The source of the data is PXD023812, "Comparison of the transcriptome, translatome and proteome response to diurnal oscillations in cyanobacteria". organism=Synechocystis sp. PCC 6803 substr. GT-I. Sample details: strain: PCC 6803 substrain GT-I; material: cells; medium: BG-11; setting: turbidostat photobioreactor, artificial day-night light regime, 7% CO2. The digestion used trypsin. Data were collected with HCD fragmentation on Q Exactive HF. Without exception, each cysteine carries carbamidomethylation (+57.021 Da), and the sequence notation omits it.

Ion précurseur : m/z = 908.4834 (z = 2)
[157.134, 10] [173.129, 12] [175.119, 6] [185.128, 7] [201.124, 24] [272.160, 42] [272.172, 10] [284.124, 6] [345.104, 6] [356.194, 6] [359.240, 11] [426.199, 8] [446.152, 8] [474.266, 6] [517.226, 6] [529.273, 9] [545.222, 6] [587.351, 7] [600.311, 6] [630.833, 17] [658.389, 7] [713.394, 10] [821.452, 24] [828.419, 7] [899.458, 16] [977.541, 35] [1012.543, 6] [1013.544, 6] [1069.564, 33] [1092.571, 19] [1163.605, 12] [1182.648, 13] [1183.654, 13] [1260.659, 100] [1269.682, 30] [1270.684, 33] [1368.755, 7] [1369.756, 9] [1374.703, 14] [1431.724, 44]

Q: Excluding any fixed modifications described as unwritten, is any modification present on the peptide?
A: Nope.

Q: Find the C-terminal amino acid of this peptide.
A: R = arginine.

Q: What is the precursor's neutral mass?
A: 1814.952 Da = 2 × (m/z − 1.00728).

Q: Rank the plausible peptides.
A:
#1 SIAIGNPADGVYALDIAR (confidence 0.99)

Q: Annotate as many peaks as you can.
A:
m/z 157.134: internal IA-CO
m/z 173.129: a2
m/z 175.119: y1
m/z 185.128: internal IA
m/z 201.124: b2
m/z 272.160: b3
m/z 284.124: internal PAD
m/z 356.194: internal AIGN
m/z 359.240: y3
m/z 474.266: y4
m/z 587.351: y5
m/z 630.833: y12++
m/z 658.389: y6
m/z 821.452: y7
m/z 977.541: y9
m/z 1092.571: y10
m/z 1163.605: y11
m/z 1260.659: y12
m/z 1374.703: y13
m/z 1431.724: y14